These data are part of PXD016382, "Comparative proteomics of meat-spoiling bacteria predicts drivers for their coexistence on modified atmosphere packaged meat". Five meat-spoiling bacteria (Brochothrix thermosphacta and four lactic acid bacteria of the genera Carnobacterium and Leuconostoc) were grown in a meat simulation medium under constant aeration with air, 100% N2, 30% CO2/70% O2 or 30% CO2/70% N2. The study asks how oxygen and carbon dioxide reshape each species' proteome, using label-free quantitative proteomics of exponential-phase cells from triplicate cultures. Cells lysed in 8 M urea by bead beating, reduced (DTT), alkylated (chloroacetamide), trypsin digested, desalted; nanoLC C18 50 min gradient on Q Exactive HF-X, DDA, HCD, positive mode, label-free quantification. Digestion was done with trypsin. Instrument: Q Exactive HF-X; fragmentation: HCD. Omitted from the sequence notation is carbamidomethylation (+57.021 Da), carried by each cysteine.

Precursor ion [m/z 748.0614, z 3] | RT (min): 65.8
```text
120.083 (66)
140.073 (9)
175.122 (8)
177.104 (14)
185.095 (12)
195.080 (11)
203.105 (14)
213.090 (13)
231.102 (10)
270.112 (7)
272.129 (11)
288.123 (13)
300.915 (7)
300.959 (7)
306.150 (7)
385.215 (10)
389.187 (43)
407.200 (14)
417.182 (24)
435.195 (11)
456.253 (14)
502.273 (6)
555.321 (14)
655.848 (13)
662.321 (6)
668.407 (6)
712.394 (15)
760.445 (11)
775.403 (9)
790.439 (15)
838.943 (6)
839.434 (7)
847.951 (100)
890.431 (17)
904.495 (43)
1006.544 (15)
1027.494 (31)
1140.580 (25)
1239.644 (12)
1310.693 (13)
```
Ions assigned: 120.083 -> imm. F | 175.122 -> y1 | 203.105 -> a2 | 213.090 -> b2-18 | 231.102 -> b2 | 270.112 -> b3-18 | 272.129 -> y4-18^2 | 288.123 -> b3 | 306.150 -> internal TGF | 385.215 -> internal IN(deam)GV | 407.200 -> a4 | 417.182 -> b4-18 | 435.195 -> b4 | 655.848 -> y11^2 | 662.321 -> y5 | 712.394 -> y12^2 | 775.403 -> y6 | 790.439 -> y14^2 | 838.943 -> y15-18^2 | 839.434 -> y15-17^2 | 847.951 -> y15^2 | 890.431 -> y7 | 904.495 -> y16^2 | 1006.544 -> y18^2 | 1027.494 -> y8 | 1140.580 -> y9 | 1239.644 -> y10 | 1310.693 -> y11
Peptide matches: {"ETGFIN(deam)GVIAVLHDITEQER": "99%"}
Mods: deamidation on N6; Formula: C98H156N26O34; Calculated mass: 2241.1277 Da; Error: +15.4 ppm; Share of listed intensity explained: 78%; Cleavages seen: 14 of 19; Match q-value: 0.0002; Source protein: histidine kinase (walK, A0A1D2K437); Order not shown by the fragments: E1-T2, G7-V8, T16-E19